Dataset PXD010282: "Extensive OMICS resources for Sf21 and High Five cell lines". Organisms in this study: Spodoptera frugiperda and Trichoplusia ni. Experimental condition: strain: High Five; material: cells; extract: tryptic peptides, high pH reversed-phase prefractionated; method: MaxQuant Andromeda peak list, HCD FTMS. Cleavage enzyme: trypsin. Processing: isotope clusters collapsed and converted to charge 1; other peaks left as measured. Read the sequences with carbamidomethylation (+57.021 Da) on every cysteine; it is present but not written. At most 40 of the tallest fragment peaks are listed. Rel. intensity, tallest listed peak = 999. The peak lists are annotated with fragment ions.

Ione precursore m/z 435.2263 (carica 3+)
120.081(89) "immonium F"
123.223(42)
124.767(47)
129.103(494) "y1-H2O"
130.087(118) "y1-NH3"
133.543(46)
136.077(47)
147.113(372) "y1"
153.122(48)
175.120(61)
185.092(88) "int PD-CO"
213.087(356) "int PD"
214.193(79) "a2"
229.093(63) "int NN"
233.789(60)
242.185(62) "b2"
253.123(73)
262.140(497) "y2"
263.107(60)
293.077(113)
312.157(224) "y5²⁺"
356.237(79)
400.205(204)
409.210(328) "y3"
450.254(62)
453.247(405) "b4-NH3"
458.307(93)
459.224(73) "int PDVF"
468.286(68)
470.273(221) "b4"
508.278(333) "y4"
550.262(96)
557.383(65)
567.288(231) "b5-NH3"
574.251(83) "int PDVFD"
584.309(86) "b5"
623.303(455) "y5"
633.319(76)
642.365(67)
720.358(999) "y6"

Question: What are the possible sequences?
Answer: KLNNNPDVFDK
ID confidence: near certain, 99%

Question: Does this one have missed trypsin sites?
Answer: Missed after K1; count 1.